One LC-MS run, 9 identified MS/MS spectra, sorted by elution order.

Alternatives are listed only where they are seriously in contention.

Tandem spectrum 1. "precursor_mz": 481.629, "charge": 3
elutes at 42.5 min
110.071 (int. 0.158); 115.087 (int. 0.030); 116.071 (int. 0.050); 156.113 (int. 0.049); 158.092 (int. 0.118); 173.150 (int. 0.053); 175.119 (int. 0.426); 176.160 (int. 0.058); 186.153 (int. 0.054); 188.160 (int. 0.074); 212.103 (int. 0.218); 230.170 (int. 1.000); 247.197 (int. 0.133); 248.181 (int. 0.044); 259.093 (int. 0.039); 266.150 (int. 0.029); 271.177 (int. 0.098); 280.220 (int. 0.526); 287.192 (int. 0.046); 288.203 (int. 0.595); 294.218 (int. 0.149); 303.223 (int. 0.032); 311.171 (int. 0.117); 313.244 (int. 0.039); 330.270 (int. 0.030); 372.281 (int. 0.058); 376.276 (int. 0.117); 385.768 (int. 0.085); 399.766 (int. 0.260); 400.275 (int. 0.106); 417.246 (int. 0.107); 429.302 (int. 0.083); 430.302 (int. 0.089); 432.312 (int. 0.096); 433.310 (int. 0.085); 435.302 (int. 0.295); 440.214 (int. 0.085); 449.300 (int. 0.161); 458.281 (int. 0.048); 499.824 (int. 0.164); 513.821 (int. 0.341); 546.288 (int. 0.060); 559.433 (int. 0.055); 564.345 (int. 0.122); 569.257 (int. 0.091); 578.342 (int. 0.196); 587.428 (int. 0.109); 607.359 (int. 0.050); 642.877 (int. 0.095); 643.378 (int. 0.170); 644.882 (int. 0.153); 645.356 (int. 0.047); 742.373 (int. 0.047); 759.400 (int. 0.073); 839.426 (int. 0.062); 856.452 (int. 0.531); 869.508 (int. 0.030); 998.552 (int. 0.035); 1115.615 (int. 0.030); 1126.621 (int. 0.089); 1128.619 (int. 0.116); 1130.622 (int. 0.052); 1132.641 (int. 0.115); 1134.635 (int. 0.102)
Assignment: (tmt)-K(tmt)PNVEEIR (99%)
Fragment ions:
158.092	y1-NH3
175.119	y1
230.170	intact tag
271.177	y2-NH3
288.203	y2
294.218	b1++
311.171	internal PNV
399.766	b3++
417.246	y3
440.214	internal PNVE
449.300	b4++
513.821	b5++
546.288	y4
559.433	a1
569.257	internal PNVEE
578.342	b6++
587.428	b1
645.356	y5
742.373	y6-NH3
759.400	y6
839.426	y7-NH3
856.452	y7

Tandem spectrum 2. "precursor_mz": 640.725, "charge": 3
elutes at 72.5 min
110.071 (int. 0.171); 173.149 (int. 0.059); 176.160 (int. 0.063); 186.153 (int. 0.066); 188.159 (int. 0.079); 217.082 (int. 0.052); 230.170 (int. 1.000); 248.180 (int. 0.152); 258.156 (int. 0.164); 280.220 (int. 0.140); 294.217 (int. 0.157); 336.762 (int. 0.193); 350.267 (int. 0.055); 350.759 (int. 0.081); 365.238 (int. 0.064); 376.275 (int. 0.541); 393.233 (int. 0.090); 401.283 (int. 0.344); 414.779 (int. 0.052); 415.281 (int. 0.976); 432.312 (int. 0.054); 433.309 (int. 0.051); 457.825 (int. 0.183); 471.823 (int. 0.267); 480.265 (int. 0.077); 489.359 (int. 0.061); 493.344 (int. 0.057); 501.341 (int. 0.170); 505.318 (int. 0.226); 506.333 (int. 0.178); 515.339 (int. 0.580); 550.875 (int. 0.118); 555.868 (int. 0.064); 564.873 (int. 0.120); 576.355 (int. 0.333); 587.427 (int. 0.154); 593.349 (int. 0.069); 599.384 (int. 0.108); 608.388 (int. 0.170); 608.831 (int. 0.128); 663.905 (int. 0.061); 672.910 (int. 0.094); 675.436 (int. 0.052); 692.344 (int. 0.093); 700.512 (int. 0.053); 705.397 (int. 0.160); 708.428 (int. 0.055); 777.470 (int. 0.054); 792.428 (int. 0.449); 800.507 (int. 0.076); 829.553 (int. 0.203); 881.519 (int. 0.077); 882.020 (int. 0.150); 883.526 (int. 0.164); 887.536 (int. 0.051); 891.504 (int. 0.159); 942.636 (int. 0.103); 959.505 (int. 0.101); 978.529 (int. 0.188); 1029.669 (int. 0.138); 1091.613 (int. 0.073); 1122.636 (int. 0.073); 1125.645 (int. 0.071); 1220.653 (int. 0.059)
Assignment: (tmt)-K(tmt)IEISVSEAEK(tmt) (99%)
Fragment ions:
217.082	internal SE
230.170	intact tag
294.217	b1++
350.759	b2++
376.275	y1
415.281	b3++
471.823	b4++
505.318	y2
506.333	b5-H2O++
515.339	b5++
555.868	b6-H2O++
564.873	b6++
576.355	y3
587.427	b1
599.384	b7-H2O++
608.388	b7++
663.905	b8-H2O++
672.910	b8++
700.512	b2
705.397	y4
708.428	b9++
792.428	y5
829.553	b3
891.504	y6
942.636	b4
978.529	y7
1029.669	b5
1091.613	y8
1220.653	y9

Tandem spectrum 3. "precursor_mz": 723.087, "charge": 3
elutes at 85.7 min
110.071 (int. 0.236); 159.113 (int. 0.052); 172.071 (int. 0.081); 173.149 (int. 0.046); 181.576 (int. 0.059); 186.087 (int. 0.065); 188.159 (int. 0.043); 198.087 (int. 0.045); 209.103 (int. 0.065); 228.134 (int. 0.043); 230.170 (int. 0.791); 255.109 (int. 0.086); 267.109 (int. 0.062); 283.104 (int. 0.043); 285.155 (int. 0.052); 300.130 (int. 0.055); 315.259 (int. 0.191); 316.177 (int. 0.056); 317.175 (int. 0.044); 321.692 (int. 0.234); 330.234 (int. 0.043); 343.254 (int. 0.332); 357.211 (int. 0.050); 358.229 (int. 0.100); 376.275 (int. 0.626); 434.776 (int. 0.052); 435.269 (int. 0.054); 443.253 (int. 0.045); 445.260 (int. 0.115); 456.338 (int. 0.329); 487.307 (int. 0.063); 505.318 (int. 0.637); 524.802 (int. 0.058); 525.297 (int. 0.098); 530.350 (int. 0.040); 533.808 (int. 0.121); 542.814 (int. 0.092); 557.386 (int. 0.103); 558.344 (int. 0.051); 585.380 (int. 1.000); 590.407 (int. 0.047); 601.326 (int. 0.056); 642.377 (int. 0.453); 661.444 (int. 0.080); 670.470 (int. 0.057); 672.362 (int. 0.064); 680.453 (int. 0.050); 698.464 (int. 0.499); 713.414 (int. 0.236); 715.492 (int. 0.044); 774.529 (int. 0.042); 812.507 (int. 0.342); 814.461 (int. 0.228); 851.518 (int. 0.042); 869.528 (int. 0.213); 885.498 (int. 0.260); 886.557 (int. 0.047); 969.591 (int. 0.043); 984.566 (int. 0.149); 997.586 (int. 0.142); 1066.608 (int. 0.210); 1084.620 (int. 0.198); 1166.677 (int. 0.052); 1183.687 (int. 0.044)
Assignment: (tmt)-IIEINGQSVVATAHEK(tmt) (99%)
Fragment ions:
110.071	imm. H
172.071	internal NG
186.087	internal GQ
209.103	internal AH
228.134	internal IN
230.170	intact tag
267.109	internal HE
285.155	internal ING
300.130	internal NGQ
315.259	a1
321.692	y3++
343.254	b1
357.211	y4++
376.275	y1
443.253	y6++
456.338	b2
487.307	y2-H2O
505.318	y2
533.808	y8-NH3++
557.386	a3
585.380	b3
642.377	y3
670.470	a4
680.453	b4-H2O
698.464	b4
713.414	y4
812.507	b5
814.461	y5
851.518	b6-H2O
869.528	b6
885.498	y6
969.591	a7
984.566	y7
997.586	b7
1066.608	b8-H2O
1084.620	b8
1183.687	b9

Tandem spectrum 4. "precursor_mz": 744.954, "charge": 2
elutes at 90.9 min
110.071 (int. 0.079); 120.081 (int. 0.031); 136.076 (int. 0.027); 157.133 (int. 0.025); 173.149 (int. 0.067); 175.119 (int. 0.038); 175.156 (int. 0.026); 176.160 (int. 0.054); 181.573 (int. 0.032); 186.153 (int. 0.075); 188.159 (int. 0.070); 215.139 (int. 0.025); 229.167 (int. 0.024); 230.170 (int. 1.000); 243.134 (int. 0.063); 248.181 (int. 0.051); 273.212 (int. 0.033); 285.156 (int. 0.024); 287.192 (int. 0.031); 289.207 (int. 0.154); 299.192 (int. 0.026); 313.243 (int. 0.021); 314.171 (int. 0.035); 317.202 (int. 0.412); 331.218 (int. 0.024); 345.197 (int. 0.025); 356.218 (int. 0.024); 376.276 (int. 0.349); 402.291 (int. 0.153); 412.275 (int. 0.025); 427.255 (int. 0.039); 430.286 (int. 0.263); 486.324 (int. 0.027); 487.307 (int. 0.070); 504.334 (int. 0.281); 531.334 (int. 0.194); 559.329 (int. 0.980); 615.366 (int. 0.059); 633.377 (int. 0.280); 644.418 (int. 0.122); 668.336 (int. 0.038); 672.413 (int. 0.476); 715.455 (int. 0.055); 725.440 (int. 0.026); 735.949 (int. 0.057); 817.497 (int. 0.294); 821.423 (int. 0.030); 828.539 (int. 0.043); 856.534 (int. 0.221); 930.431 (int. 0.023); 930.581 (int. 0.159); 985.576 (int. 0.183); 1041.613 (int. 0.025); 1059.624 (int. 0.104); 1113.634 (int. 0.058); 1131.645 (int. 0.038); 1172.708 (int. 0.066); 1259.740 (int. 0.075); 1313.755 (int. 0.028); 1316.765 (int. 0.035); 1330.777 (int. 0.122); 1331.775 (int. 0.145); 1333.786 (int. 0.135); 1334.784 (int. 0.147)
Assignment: (tmt)-SLEIAIEQK(tmt) (99%)
Fragment ions:
215.139	internal LE-CO
230.170	intact tag
243.134	internal LE
289.207	a1
314.171	internal EIA
317.202	b1
356.218	internal LEI
376.276	y1
402.291	a2
412.275	b2-H2O
427.255	internal LEIA
430.286	b2
486.324	y2-H2O
487.307	y2-NH3
504.334	y2
531.334	a3
559.329	b3
615.366	y3-H2O
633.377	y3
644.418	a4
672.413	b4
725.440	b5-H2O
735.949	precursor-H2O++
817.497	y5
828.539	a6
856.534	b6
930.581	y6
985.576	b7
1041.613	y7-H2O
1059.624	y7
1113.634	b8
1172.708	y8

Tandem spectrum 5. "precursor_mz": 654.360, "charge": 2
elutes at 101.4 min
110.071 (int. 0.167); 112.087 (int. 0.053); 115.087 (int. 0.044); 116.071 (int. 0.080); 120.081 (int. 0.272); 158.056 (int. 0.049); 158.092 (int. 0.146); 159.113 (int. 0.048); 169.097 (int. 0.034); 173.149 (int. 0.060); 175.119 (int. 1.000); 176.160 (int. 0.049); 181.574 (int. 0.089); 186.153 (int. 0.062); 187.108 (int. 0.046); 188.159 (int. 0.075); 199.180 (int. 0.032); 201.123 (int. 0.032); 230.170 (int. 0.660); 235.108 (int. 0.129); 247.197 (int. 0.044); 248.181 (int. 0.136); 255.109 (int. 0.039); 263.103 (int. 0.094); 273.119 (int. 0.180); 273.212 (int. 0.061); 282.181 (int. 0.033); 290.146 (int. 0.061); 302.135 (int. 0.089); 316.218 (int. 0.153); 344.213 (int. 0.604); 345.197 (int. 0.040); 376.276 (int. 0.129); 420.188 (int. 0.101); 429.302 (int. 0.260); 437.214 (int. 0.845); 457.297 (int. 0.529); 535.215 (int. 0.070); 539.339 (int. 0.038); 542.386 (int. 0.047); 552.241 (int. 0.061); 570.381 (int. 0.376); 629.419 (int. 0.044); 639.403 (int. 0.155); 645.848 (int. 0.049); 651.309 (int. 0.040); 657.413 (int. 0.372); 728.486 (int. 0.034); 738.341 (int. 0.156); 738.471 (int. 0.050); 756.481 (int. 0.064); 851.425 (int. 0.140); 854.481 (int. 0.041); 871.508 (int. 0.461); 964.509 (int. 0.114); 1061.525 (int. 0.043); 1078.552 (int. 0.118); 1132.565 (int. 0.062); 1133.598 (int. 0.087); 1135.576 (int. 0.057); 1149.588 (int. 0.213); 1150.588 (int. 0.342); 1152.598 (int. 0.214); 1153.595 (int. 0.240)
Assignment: (tmt)-NLLSVDFDR (99%)
Fragment ions:
112.087	imm. R-NH3
120.081	imm. F
158.092	y1-NH3
159.113	internal SV-CO
169.097	internal SV-H2O
175.119	y1
187.108	internal SV
201.123	internal LS
230.170	intact tag
235.108	internal DF-CO
263.103	internal DF
273.119	y2-NH3
290.146	y2
302.135	internal SVD
316.218	a1
344.213	b1
420.188	y3-NH3
429.302	a2
437.214	y3
457.297	b2
535.215	y4-NH3
542.386	a3
552.241	y4
570.381	b3
629.419	a4
639.403	b4-H2O
645.848	precursor-NH3++
651.309	y5
657.413	b4
728.486	a5
738.341	y6
738.471	b5-H2O
756.481	b5
851.425	y7
854.481	b6-NH3
871.508	b6
964.509	y8
1133.598	b8

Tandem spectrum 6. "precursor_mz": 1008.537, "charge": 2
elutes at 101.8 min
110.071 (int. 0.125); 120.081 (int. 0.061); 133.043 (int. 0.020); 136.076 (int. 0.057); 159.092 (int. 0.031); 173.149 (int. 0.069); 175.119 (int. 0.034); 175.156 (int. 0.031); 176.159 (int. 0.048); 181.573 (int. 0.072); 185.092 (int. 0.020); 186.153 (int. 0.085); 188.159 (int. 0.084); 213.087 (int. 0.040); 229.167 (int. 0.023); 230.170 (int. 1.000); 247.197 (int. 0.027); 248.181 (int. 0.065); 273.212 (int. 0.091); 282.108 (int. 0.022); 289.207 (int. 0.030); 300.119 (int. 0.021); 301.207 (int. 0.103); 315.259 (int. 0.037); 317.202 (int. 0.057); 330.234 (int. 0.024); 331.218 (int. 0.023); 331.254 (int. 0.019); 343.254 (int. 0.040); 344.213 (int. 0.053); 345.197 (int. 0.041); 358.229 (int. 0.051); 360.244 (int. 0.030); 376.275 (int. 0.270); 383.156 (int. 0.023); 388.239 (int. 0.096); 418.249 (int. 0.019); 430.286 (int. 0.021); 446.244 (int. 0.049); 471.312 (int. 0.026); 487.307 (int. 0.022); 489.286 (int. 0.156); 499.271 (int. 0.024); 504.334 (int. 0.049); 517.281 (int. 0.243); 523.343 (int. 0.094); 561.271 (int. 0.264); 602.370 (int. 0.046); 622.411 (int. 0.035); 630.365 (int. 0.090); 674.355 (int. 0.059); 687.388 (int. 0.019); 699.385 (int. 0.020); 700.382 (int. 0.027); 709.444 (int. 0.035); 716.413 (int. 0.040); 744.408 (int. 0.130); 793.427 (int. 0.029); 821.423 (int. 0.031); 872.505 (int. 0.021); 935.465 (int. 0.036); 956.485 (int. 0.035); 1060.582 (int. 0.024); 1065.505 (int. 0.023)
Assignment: (tmt)-ASELNPDSTYSVFK(tmt) (99%)
Fragment ions:
120.081	imm. F
136.076	imm. Y
230.170	intact tag
273.212	a1
282.108	internal PDS-H2O
300.119	internal PDS
301.207	b1
360.244	a2
376.275	y1
388.239	b2
489.286	a3
499.271	b3-H2O
517.281	b3
523.343	y2
602.370	a4
622.411	y3
630.365	b4
709.444	y4
716.413	a5
744.408	b5
872.505	y5
956.485	b7
1060.582	y7
Probably co-isolated: (tmt)-SEDLFNEM(ox)NWQK(tmt) (2+), giving b2 446.244, y2 504.334, b3 561.271, b4 674.355, b5 821.423, b6 935.465

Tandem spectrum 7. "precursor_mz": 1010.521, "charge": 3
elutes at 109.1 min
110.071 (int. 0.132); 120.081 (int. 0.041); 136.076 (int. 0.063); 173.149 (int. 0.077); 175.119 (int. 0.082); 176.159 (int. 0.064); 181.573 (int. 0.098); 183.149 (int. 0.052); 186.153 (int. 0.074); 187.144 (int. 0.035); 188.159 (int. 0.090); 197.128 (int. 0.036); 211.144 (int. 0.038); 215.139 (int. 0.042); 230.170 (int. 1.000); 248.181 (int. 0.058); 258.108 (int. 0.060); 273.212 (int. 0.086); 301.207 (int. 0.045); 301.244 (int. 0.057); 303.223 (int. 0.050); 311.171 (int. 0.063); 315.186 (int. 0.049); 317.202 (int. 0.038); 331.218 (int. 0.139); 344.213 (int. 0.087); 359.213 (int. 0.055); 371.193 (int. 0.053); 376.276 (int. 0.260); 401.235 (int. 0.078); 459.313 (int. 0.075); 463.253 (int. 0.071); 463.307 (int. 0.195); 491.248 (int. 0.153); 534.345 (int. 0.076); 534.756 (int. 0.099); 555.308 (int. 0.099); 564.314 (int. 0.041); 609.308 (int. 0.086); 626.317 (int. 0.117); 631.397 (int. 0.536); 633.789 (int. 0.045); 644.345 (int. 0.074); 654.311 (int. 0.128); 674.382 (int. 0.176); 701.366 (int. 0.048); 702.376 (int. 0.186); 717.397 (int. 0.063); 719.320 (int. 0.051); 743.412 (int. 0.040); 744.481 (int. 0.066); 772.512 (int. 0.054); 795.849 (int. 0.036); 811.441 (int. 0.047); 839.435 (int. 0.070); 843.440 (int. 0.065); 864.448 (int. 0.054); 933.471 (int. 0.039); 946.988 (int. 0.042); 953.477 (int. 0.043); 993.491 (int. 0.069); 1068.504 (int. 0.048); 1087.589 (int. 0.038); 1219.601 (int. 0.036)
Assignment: (tmt)-NGPGFHNDM(ox)DGNSTIQELLIPASK(tmt) (99%)
Fragment ions:
110.071	imm. H
120.081	imm. F
230.170	intact tag
344.213	b1
371.193	internal IQE
376.276	y1
401.235	b2
463.307	y2
534.345	y3
534.756	b8++
555.308	b4
631.397	y4
674.382	a5
702.376	b5
744.481	y5
811.441	a6
839.435	b6
953.477	b7
1068.504	b8

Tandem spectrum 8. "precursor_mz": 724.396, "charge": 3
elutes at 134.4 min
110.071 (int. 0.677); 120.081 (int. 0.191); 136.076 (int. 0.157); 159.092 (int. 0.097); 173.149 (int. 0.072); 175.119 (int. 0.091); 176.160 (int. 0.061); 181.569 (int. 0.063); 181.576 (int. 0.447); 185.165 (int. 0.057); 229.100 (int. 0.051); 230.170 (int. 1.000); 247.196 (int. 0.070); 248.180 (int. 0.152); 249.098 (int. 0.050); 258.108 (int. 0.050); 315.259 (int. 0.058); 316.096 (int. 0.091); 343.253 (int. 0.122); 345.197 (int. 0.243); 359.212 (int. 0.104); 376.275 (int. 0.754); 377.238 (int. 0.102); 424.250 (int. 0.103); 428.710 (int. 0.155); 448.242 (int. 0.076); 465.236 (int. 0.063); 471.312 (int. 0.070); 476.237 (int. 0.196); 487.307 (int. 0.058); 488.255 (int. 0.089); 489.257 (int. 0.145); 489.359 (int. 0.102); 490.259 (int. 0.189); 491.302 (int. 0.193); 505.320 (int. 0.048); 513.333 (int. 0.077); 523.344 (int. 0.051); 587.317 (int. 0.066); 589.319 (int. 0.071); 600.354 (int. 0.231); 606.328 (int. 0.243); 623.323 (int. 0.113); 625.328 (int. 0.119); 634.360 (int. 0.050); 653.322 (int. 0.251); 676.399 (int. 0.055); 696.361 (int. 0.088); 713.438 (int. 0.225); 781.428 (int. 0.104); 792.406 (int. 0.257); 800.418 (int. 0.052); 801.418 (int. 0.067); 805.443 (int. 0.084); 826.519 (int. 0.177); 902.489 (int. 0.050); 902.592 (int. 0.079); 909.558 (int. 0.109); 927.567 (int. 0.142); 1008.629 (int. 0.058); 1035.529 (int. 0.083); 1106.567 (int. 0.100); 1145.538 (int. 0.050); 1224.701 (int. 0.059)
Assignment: (tmt)-LQELLTVSEHWDDK(tmt) (99%)
Fragment ions:
110.071	imm. H
159.092	imm. W
230.170	intact tag
315.259	a1
343.253	b1
376.275	y1
465.236	y5++
471.312	b2
491.302	y2
600.354	b3
606.328	y3
713.438	b4
792.406	y4
826.519	b5
909.558	b6-H2O
927.567	b6
1008.629	b7-H2O
1145.538	y7
1224.701	b9-H2O

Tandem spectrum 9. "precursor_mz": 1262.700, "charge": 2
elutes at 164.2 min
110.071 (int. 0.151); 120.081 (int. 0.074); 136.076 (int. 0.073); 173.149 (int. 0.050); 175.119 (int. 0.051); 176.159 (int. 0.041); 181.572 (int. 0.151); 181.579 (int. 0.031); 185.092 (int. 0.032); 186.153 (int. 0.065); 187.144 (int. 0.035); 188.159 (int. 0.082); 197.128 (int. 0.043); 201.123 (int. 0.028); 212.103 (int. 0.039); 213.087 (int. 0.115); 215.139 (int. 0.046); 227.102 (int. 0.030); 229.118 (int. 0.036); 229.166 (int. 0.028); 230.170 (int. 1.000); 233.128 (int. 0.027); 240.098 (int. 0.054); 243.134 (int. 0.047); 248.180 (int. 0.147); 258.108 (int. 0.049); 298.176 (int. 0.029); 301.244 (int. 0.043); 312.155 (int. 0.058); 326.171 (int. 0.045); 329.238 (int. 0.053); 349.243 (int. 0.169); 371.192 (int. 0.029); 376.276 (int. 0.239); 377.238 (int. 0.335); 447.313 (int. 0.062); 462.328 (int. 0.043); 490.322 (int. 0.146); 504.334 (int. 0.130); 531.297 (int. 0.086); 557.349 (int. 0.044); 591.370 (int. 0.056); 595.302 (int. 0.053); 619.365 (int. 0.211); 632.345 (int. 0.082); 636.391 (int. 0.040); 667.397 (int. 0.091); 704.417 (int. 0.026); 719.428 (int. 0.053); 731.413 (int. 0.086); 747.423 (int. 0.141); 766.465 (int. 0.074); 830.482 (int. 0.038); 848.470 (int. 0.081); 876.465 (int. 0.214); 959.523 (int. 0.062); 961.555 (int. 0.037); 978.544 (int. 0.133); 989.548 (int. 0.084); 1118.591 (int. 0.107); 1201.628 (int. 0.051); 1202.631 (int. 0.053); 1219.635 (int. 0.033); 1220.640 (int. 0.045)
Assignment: (tmt)-FLEQELETITIPDVYGAK(tmt) (99%)
Fragment ions:
120.081	imm. F
136.076	imm. Y
185.092	internal PD-CO
187.144	internal TI-CO
197.128	internal TI-H2O
213.087	internal PD
215.139	internal TI
230.170	intact tag
240.098	internal EQ-H2O
243.134	internal LE
258.108	internal EQ
312.155	internal PDV
326.171	internal IPD
349.243	a1
371.192	internal LEQ
376.276	y1
377.238	b1
447.313	y2
462.328	a2
490.322	b2
504.334	y3
591.370	a3
619.365	b3
667.397	y4
719.428	a4
747.423	b4
766.465	y5
848.470	a5
876.465	b5
961.555	a6
978.544	y7
989.548	b6
1118.591	b7
1201.628	b8-H2O
1202.631	b8-H2O isotope
1219.635	b8
1220.640	b8 isotope

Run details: The sample is from Mus musculus. Sample conditions: strain: C57BL/6J background; material: hippocampus; time: postnatal day 20; extract: total proteome (phospho-enrichment flow-through), high-pH reversed-phase fraction; tmt mix: 5 control and 5 Ndr1/2 double knockout hippocampi; fraction: high-pH fraction 4. Digestion enzyme: trypsin. Recorded with HCD fragmentation (instrument: Orbitrap Eclipse).